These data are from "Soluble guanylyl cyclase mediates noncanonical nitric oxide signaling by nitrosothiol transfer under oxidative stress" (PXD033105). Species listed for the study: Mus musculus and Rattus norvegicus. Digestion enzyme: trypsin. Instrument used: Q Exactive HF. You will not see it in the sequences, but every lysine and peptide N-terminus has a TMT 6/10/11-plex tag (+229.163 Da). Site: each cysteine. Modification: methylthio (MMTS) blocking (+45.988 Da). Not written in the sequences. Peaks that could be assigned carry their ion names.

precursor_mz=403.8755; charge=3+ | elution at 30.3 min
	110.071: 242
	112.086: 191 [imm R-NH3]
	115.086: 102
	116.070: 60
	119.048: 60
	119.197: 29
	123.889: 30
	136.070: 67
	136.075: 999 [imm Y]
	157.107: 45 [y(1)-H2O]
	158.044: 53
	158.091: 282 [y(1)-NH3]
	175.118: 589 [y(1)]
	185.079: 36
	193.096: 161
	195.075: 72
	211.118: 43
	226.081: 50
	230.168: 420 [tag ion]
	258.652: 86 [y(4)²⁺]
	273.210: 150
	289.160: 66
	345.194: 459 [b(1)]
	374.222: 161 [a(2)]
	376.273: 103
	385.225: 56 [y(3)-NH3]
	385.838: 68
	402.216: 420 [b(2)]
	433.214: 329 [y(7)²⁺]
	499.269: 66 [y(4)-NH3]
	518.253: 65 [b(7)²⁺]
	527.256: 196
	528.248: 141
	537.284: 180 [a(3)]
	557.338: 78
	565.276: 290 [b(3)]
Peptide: DGYENARR
Estimated confidence: 0.95
Could also be: none found
PTMs: only the fixed ones | Elemental formula: C47[13C]4H81N16[15N]O17 | Precursor mass error: -4.5 ppm | Explained intensity: 72% | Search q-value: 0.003 | Measured neutral mass: 1208.605 Da | Order not fixed by the main ion series: N5-R7